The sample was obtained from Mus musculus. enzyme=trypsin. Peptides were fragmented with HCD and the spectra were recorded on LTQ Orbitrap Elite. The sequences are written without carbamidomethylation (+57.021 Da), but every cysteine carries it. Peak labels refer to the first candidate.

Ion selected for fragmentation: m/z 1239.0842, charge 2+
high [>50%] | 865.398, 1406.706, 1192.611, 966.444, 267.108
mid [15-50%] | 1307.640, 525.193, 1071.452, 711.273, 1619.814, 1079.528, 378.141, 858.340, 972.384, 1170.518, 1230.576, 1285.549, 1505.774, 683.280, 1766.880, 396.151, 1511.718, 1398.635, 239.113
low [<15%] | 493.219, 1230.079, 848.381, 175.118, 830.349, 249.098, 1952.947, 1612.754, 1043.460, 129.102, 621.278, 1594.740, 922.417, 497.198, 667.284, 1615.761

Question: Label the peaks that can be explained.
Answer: y_1 (175.118), a_2 (239.113), b_2-18 (249.098), b_2 (267.108), b_3-18 (378.141), b_3 (396.151), y_4 (493.219), a_4 (497.198), b_4 (525.193), y_5 (621.278), a_5 (683.280), b_5 (711.273), a_6 (830.349), b_6 (858.340), y_7 (865.398), y_8 (966.444), b_7 (972.384), a_8 (1043.460), b_8 (1071.452), y_9 (1079.528), b_9 (1170.518), y_10 (1192.611), p-18^2 (1230.079), p-17^2 (1230.576), b_10 (1285.549), y_11 (1307.640), b_11 (1398.635), y_12 (1406.706), y_13 (1505.774), b_12 (1511.718), b_13-18 (1594.740), b_13 (1612.754), y_14 (1619.814), y_15 (1766.880)

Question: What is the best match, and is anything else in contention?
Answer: HEEEWFNVVDLLTPFQSACR
Confidence: confident

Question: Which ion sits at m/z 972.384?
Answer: At m/z 972.384: b_7, corresponding to the first 7 residues (HEEEWFN), charge 1+.